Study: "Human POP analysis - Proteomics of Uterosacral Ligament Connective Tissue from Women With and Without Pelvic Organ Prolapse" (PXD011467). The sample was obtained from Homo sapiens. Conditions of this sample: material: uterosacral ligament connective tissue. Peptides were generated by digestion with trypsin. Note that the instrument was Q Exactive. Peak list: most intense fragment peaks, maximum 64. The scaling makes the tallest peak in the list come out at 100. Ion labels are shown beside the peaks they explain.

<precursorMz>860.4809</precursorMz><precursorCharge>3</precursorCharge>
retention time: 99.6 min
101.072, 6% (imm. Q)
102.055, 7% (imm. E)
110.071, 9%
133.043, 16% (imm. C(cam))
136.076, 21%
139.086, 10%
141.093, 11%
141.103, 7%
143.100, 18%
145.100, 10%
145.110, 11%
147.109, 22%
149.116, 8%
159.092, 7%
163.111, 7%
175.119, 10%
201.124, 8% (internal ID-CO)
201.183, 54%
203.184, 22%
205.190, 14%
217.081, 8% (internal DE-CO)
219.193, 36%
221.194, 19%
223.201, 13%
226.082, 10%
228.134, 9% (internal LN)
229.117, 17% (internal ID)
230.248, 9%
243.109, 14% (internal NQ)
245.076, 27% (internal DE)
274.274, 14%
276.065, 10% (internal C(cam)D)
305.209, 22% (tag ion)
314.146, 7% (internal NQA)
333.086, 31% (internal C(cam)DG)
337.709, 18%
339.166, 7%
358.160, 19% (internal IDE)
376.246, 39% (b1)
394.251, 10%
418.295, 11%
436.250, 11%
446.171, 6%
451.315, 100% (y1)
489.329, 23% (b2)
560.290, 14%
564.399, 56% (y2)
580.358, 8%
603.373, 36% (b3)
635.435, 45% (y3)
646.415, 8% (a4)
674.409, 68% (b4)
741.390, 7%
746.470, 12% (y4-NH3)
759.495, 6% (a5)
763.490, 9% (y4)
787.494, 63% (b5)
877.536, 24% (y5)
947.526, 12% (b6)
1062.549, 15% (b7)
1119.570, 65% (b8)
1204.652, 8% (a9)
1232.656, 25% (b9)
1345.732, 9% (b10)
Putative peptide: (itraq8)-ALNALC(cam)DGLIDELNQALK(itraq8) - 99%
Modified residues: an iTRAQ 8-plex tag on the N-terminus, carbamidomethylation on C6 and an iTRAQ 8-plex tag on K18
Calculated monoisotopic mass: 2578.4250 Da
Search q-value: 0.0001
Observed mass: 2578.421 Da